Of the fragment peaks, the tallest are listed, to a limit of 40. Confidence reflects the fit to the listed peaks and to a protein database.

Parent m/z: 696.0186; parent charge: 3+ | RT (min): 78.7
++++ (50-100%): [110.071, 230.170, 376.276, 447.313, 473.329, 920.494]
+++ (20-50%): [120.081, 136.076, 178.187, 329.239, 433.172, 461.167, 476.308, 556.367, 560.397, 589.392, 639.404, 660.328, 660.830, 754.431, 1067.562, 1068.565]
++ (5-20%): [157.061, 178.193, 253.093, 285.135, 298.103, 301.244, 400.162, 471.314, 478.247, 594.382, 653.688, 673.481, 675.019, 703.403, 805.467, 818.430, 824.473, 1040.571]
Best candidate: (tmt)-VFITDDFHDM(ox)M(ox)PK(tmt), 0.99
Mods: a TMT 6/10/11-plex tag on the N-terminus, oxidation on M10, oxidation on M11 and a TMT 6/10/11-plex tag on K13
Molecular formula: C88[13C]8H146N18[15N]2O27S2
Monoisotopic mass: 2085.0317 Da
Mass error: +1.1 ppm
Protein match: Endoplasmin (HSP90B1, P14625)
Position in protein: 416-428
Annotated peaks:
473.329 → y2
920.494 → b6
110.071 → H immonium
376.276 → y1
230.170 → whole tag
660.830 → b9 2+ M+1
660.328 → b9 2+
329.239 → b1
1068.565 → b7 M+1
476.308 → b2
1067.562 → b7
589.392 → b3
556.367 → y3-CH4SO
120.081 → F immonium
253.093 → int. HD
301.244 → a1
818.430 → y5-CH4SO
805.467 → b5
285.135 → int. FH
400.162 → int. DFH
703.403 → y4-CH4SO

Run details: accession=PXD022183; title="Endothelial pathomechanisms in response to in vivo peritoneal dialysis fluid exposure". The biological source of the sample is Homo sapiens. The study examines how exposure to conventional glucose-based peritoneal dialysis fluid changes the proteome of peritoneal vascular endothelium. Omental arterioles were micro-dissected from biopsies of children on peritoneal dialysis and of age-matched controls with normal renal function, then compared by TMT multiplexed proteomics; a parallel in vitro endothelial cell model tested dialysis fluid with and without alanyl-glutamine. Peptides were generated by digestion with trypsin. Instrument = Q Exactive; fragmentation = HCD.